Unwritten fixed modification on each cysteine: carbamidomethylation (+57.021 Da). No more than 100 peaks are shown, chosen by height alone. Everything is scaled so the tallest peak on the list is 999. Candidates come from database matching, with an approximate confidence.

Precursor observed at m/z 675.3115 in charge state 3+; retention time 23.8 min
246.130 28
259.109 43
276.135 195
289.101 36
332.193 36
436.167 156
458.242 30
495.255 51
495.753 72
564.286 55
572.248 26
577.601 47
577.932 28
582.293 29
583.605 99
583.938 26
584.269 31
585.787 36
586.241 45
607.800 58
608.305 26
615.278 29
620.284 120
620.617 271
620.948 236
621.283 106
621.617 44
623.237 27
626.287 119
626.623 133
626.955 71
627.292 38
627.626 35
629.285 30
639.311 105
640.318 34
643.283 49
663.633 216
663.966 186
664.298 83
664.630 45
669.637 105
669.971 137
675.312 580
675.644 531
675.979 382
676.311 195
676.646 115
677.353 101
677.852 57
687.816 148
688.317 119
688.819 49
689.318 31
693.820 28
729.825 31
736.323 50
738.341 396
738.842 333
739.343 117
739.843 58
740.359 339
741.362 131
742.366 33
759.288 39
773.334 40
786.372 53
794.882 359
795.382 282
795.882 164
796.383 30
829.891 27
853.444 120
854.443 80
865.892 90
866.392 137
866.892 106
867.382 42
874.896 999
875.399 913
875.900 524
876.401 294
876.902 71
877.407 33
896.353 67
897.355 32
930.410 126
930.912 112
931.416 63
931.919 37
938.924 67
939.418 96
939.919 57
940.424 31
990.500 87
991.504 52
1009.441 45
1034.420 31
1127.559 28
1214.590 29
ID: FQCLTCSHHITGSYQGK
How sure: firm, 99%
Modifications: only the fixed ones
Backbone bonds with an ion: 15 of 16
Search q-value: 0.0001
Precursor neutral mass: 2022.913 Da
Order not shown by the fragments: Q15-G16
Ion assignments: 332.193 y3 | 495.255 y4 | 582.293 y5 | 639.311 y6 | 740.359 y7 | 853.444 y8 | 990.500 y9 | 495.753 y9^2 | 1127.559 y10 | 564.286 y10^2 | 1214.590 y11 | 607.800 y11^2 | 687.816 y12^2 | 738.341 y13^2 | 794.882 y14^2 | 874.896 y15^2 | 938.924 y16^2 | 626.287 y16^3 | 276.135 b2 | 436.167 b3 | 1034.420 b8 | 586.241 b9^2 | 939.418 b16^2 | 729.825 y13-17^2 | 786.372 y14-17^2 | 865.892 y15-18^2 | 866.392 y15-17^2 | 259.109 b2-17 | 930.410 b16-18^2 | 669.637 prec-17^3 | 675.312 prec^3 | 608.305 y11^2 13C | 626.623 y16^3 13C | 626.955 y16^3 13C2 | 627.292 y16^3 13C3 | 640.318 y6 13C | 669.971 prec-17^3 13C | 675.644 prec^3 13C | 675.979 prec^3 13C2 | 676.311 prec^3 13C3 | 688.317 y12^2 13C | 688.819 y12^2 13C2 | 689.318 y12^2 13C3 | 738.842 y13^2 13C | 739.343 y13^2 13C2 | 739.843 y13^2 13C3 | 741.362 y7 13C | 742.366 y7 13C2 | 795.382 y14^2 13C | 795.882 y14^2 13C2 | 796.383 y14^2 13C3 | 854.443 y8 13C | 866.892 y15-17^2 13C | 875.399 y15^2 13C | 875.900 y15^2 13C2 | 876.401 y15^2 13C3 | 930.912 b16-18^2 13C | 931.416 b16-18^2 13C2 | 931.919 b16-18^2 13C3 | 939.919 b16^2 13C | 940.424 b16^2 13C2 | 991.504 y9 13C

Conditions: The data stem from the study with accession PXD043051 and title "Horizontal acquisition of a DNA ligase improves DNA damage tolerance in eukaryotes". The material is from Adineta vaga. Conditions of this sample: material: whole animal soluble protein extract. Enzyme: trypsin. The instrument used was timsTOF Pro.